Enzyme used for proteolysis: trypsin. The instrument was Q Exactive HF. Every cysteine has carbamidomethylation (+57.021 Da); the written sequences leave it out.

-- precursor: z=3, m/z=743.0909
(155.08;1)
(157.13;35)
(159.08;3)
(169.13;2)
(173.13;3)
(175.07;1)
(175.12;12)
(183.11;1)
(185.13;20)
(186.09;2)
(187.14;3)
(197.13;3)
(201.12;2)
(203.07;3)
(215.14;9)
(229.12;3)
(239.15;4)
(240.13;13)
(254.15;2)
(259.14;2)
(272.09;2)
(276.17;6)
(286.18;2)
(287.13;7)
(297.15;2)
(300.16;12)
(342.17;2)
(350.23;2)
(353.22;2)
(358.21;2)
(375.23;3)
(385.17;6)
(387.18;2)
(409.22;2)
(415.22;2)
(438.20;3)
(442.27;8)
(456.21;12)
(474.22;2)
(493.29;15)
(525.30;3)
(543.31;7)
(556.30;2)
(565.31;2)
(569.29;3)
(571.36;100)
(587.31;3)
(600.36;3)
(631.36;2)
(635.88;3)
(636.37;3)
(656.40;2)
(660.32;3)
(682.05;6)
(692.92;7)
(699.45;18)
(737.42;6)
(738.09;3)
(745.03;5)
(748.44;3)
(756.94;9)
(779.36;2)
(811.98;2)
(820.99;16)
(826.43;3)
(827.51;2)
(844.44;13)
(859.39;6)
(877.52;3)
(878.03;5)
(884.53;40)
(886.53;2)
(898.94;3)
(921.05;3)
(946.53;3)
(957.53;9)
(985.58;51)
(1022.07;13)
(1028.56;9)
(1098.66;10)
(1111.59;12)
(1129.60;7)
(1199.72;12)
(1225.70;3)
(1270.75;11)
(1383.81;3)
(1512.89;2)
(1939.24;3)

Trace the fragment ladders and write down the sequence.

In neutral form, the 3+ precursor at m/z 743.0909 has a mass of 2226.251 Da.

From the C-terminus, the y series, with water plus one proton (19.018) as its origin:
y1 175.12: +156.10 = R
y2 276.17: +101.05 = T
y3 375.23: +99.06 = V
y5 571.36: +196.13 = possibly P + V
y6 699.45: +128.09 = K
y7 827.51: +128.06 = Q
y8 884.53: +57.02 = G
y9 985.58: +101.05 = T
y10 1098.66: +113.08 = L/I
y11 1199.72: +101.06 = T
y12 1270.75: +71.03 = A
y14 1512.89: +242.14 = possibly E + L/I, or K + N
The last y ion falls 714.37 short of MH+, which corresponds to residues left unassigned

From a start of one proton (1.007), the b ions read from the N-terminal end:
b2 185.13: +184.12 = possibly A + L/I
b3 300.16: +115.03 = D
b4 387.18: +87.02 = S
b5 474.22: +87.04 = S
b6 587.31: +113.09 = L/I
b8 844.44: +257.13 = possibly A + W, or E + K, or R + T
b9 957.53: +113.09 = L/I
b10 1028.56: +71.03 = A
b11 1129.60: +101.04 = T

Given the precursor mass, the b ion at 587.31 and the y ion at 1512.89 break bonds that are 128.07 apart: K
Given the precursor mass, the b ion at 844.44 and the y ion at 1512.89 break bonds that are 129.06 apart: E

These steps get as far as [184.12]DSSLKELATLTGQK[196.13]VTR, leaving the gaps open. Read L as L or I.

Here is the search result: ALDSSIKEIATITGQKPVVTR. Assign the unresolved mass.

184.12 = AL (calculated 184.121)
196.13 = PV (calculated 196.121)
The peptide's calculated mass is 2226.258 Da.

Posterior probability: 99%
Peaks accounted for: y5 571.36 | y9 985.58 | y8 884.53 | a2 157.13 | b2 185.13 | y6 699.45 | y15²⁺ 820.99 | y9²⁺ 493.29 | b8 844.44 | y19²⁺ 1022.07 | b11-H2O 1111.59 | y1 175.12 | b3 300.16 | y11 1199.72 | b5-H2O 456.21 | y12 1270.75 | y10 1098.66 | b10 1028.56 | b9 957.53 | int TI 215.14 | y14²⁺ 756.94 | int KEIA 442.27 | b11 1129.60 | int TGQ 287.13 | p-NH3³⁺ 737.42 | y2 276.17 | y16²⁺ iso1 878.03 | y12²⁺ 635.88 | b8-H2O 826.43 | int PV 197.13 | y14-NH3²⁺ 748.44 | y3 375.23 | y13 1383.81 | y17²⁺ 921.05 | b6-H2O 569.29 | b6 587.31 | y11²⁺ 600.36 | int LD 229.12 | int DS 203.07 | y16²⁺ 877.52 | int TG 159.08 | int TI-CO 187.14 | int SI-CO 173.13 | y14 1512.89 | y7 827.51 | y6²⁺ 350.23 | b11²⁺ 565.31 | y15-H2O²⁺ 811.98 | b5 474.22 | y5²⁺ 286.18 | y2-NH3 259.14 | b11-H2O²⁺ 556.30 | b4 387.18 | y3-NH3 358.21 | int PV-CO 169.13 | int GQ 186.09 | int SI 201.12 | int SI-H2O 183.11 | int SS 175.07